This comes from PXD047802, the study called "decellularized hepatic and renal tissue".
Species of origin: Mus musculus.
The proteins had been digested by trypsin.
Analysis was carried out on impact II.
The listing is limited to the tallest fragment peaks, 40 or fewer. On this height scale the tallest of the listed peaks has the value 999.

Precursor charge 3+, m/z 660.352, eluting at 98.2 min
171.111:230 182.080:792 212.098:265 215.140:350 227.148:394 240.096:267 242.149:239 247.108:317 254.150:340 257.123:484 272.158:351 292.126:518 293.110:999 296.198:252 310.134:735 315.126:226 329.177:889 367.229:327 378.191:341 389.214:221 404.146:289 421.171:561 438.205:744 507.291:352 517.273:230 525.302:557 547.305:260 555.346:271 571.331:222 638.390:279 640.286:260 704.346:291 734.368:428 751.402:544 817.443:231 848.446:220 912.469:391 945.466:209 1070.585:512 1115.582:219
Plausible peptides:
  TLNTLQTNASYLEQVKR, tentative
Precursor neutral mass: 1978.034 Da
Assignments: b3 329.177; b5-H2O 525.302; b2 215.140; y9++ 547.305; y14-NH3++ 817.443